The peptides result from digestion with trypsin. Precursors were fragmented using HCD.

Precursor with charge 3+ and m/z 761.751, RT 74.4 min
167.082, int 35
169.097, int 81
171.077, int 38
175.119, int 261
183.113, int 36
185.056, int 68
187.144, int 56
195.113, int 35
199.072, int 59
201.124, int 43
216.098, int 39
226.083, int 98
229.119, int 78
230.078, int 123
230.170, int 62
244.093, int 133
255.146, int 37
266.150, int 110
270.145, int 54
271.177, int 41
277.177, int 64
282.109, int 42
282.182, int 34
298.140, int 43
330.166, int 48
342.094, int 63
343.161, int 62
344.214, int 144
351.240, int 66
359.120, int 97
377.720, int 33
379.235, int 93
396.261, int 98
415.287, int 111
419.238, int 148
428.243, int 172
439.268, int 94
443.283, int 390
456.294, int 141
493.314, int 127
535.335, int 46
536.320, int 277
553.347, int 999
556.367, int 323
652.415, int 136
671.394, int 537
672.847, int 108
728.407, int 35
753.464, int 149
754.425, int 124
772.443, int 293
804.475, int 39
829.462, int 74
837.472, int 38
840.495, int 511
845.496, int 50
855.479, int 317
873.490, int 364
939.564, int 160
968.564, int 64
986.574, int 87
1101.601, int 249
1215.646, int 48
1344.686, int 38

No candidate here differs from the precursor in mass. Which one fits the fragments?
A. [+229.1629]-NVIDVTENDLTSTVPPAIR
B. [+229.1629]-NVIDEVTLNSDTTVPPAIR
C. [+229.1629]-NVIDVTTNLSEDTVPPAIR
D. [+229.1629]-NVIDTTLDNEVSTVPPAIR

D, peptide [+229.1629]-NVIDTTLDNEVSTVPPAIR. Matching b and y ions: 11 for A, 10 for B, 10 for C and 18 for D.

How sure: 99%
Explained peaks: 169.097: int PA; 175.119: y1; 183.113: int TV-H2O; 195.113: int PP; 201.124: int TV; 216.098: int NE-CO; 226.083: int NE-H2O; 229.119: int ID; 230.078: int DN; 230.170: cleaved tag; 244.093: int NE; 266.150: int PPA; 271.177: y2-NH3; 277.177: y5++; 282.182: int PAI; 330.166: int IDT; 343.161: int LDN; 344.214: b1; 359.120: int DNE; 379.235: int PPAI; 415.287: a2; 439.268: y4-NH3; 443.283: b2; 456.294: y4; 536.320: y5-NH3; 553.347: y5; 556.367: b3; 652.415: y6; 671.394: b4; 753.464: y7; 754.425: b5-H2O; 772.443: b5; 840.495: y8; 845.496: a6; 855.479: b6-H2O; 873.490: b6; 939.564: y9; 968.564: b7-H2O; 986.574: b7; 1101.601: b8; 1215.646: b9; 1344.686: b10